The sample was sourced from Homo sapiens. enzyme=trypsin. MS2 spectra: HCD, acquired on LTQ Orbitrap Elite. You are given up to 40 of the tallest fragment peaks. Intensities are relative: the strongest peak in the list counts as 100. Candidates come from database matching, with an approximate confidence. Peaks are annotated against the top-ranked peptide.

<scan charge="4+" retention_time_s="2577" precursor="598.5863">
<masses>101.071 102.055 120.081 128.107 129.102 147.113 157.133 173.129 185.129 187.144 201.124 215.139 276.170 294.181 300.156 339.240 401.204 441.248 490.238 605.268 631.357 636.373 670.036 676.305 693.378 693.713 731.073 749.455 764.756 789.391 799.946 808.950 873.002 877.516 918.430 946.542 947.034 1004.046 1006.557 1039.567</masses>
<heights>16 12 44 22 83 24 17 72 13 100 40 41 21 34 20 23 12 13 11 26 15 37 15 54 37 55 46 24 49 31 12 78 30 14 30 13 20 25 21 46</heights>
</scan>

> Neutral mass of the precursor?
Subtract 1.00728 from the m/z and multiply the result by 4: 2390.316 Da.

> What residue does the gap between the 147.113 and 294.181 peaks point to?
It works out to 147.068, which fits phenylalanine (F) (residue mass 147.068).

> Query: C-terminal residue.
The residue is lysine (K).

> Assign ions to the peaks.
147.113: y1 +K
294.181: y2 +F
441.248: y3 +F
808.950: y13^2
873.002: y14^2 +K
946.542: y15^2 +F
631.357: y15^3
1004.046: y16^2 +D
1039.567: y17^2 +A
693.378: y17^3
731.073: y18^3 +L
764.756: y19^3 +T
201.124: b2 +VT
129.102: y1-H2O
276.170: y2-H2O
799.946: y13-H2O^2
173.129: a2
157.133: int(LA-CO)
185.129: int(LA)
187.144: int(TL-CO)
215.139: int(TL)
300.156: int(LAD)
401.204: int(TLAD)
101.071: immonium Q
120.081: immonium F
693.713: y17^3+i

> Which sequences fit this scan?
  VTLADFKGVLQRPSYKFFFK	secure

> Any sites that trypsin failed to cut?
2, on the C-terminal side of K7 and K16.

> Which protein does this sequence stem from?
Segment polarity protein dishevelled homolog DVL-3 (DVL3, Q92997), residues 28 to 47.

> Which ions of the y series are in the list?
y1, y2, y3, y13, y14, y15, y16, y17, y18 and y19.